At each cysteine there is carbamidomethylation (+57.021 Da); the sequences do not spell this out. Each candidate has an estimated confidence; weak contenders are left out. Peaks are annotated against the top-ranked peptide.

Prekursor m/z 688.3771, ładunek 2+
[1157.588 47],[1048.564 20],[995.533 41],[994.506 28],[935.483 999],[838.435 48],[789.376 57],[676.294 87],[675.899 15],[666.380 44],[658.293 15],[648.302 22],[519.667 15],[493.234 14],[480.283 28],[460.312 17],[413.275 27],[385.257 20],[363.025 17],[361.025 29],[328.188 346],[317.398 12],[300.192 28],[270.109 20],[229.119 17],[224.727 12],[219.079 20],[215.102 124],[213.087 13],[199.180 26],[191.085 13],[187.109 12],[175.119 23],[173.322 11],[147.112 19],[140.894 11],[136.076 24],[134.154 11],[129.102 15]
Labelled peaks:
mz,ion
129.102,y1-H2O
136.076,imm(Y)
147.112,y1
187.109,a2
215.102,b2
229.119,internal-DL
270.109,internal-PGD
300.192,a3
328.188,b3
480.283,y4
666.380,y6
838.435,y8
935.483,y9
1048.564,y10
Candidate: VDLIPGDSVGYIK
Confidence in the match: 99%
Formula: C63H102N14O20
Monoisotopic mass: 1374.7395 Da
Precursor error: +0.1 ppm
Share of listed intensity explained: 74%
Bonds covered: 7 of 12
Protein match: Nitric oxide-associated protein 1 (LOC113493695, A0A7E5VGW6)
Location: 320-332
Taxon: Trichoplusia ni
Observed mass: 1374.740 Da
Residues the ladder does not order: V1-D2, G6-D7, S8-V9, G10-I12

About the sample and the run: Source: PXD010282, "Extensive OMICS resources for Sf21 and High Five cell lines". Species listed for the study: Spodoptera frugiperda and Trichoplusia ni. The sample: strain: High Five; material: cells; extract: tryptic peptides, high pH reversed-phase prefractionated; method: MaxQuant Andromeda peak list, HCD FTMS. Protease: trypsin. Peaks come from MaxQuant's processed lists, in which most multiply charged fragments are given as 1+.